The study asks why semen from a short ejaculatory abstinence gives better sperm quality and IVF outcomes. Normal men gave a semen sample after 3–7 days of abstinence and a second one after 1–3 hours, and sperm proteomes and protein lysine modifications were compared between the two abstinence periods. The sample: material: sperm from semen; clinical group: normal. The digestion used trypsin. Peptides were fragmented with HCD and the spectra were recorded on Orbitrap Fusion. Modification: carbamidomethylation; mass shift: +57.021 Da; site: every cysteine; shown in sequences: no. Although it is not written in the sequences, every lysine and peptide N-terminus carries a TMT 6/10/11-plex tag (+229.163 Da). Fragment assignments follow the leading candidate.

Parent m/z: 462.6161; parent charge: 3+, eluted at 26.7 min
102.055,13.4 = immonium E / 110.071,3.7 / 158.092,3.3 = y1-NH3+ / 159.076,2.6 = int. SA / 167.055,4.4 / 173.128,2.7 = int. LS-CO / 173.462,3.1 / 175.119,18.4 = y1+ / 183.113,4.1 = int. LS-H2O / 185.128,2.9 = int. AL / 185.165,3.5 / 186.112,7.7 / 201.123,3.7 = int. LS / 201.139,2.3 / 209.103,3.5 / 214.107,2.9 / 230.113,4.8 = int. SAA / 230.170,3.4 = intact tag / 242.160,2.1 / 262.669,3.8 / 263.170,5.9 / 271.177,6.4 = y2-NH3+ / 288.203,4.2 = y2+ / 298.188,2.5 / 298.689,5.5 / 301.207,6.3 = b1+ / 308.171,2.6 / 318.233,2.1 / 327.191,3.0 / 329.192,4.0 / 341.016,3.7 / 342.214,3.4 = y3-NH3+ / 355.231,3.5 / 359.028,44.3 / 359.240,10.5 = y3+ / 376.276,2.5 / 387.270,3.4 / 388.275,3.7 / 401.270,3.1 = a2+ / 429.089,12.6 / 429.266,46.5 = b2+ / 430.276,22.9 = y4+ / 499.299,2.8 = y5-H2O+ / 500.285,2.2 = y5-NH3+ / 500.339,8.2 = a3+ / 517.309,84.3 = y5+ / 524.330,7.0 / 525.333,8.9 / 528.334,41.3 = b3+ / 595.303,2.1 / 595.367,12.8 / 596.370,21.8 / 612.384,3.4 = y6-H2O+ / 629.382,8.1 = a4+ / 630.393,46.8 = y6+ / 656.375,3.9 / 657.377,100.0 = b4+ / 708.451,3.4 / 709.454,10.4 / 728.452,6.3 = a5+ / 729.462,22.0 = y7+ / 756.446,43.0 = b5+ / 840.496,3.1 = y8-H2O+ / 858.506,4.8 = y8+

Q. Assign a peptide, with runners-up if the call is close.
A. AQVEVLSAALR (confidence 99%)

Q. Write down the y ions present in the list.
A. y1, y2, y3, y4, y5, y6, y7 and y8.

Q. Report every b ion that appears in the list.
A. b1, b2, b3, b4 and b5.